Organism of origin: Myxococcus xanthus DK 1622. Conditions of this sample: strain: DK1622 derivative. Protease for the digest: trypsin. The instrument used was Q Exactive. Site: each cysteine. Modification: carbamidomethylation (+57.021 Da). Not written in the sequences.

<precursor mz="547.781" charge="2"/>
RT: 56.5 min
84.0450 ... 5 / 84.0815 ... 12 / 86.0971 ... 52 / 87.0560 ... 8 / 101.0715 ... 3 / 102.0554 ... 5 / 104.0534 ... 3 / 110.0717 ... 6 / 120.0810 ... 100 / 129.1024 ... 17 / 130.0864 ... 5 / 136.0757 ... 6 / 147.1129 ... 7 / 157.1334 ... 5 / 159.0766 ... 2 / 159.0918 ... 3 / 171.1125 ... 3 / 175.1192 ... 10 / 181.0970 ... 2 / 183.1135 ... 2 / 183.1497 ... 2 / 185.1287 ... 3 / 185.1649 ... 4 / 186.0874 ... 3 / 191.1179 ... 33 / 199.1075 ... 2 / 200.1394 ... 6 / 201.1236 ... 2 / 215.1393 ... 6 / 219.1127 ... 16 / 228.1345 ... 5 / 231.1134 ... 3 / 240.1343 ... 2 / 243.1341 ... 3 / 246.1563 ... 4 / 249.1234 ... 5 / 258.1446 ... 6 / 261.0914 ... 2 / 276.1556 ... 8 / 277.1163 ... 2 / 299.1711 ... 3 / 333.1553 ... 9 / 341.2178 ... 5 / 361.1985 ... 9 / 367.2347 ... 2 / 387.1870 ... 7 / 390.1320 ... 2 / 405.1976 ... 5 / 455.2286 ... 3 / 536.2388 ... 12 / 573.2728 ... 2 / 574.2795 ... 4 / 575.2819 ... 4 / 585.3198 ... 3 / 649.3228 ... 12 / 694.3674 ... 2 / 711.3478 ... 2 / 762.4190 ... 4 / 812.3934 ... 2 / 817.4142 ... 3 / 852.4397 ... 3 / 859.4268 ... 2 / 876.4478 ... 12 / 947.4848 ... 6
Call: FANLLMEEK (firm)
Modified residues: none
Chemical formula: C49H79N11O15S
Bond coverage: 8 of 8
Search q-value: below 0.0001
From protein: Polyketide TA biosynthesis protein TaC (taC, Q1D5E5)
Order taken from the database: none
Explained peaks: y1 (147.1129) | y2 (276.1556) | y3 (405.1976) | y4 (536.2388) | y5 (649.3228) | y7 (876.4478) | y8 (947.4848) | b2 (219.1127) | b3 (333.1553) | y1-H2O (129.1024) | y1-NH3 (130.0864) | y2-H2O (258.1446) | y3-H2O (387.1870) | y7-NH3 (859.4268) | a2 (191.1179) | int AN (186.0874) | int NL-CO (200.1394) | int NL (228.1345) | int ME (261.0914) | int ANL (299.1711) | int NLL (341.2178) | int MEE (390.1320) | Imm-E-H2O (84.0450) | Imm-K-NH3 (84.0815) | Imm-L/I (86.0971) | Imm-N (87.0560) | Imm-E (102.0554) | Imm-M (104.0534) | Imm-F (120.0810)